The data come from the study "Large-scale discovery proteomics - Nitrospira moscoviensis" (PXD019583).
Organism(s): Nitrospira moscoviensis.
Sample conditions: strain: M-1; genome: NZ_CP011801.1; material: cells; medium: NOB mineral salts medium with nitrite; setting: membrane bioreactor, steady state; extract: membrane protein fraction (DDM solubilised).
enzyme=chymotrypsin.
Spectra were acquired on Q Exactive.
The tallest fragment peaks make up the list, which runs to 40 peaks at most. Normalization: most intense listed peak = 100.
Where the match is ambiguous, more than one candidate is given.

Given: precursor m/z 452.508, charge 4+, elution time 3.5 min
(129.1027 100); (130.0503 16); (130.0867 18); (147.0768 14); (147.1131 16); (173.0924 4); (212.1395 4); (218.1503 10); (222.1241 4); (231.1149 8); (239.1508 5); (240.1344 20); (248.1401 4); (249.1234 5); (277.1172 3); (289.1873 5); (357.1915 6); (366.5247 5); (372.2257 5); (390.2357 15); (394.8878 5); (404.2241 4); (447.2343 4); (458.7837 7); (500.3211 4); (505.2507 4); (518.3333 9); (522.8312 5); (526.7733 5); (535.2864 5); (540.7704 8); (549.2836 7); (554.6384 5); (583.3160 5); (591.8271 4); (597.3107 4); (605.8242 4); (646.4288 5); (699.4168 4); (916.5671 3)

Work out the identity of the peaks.
- y1-H2O, 129.1027
- b2-NH3, 240.1344
- y1-NH3, 130.0867
- y1, 147.1131
- y4, 390.2357
- y2, 218.1503
- y5, 518.3333
- y9++, 458.7837
- b2-H2O, 239.1508
- y3, 289.1873
- y6, 646.4288
- y10++, 522.8312
- y4-H2O, 372.2257
- y5-H2O, 500.3211
- y9, 916.5671

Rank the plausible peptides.
KQFETEKAAQKKTAAK
Posterior probability: 0.99

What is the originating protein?
Small ribosomal subunit protein bS16 (rpsP, A0A0K2GGK0), residues 81 to 96.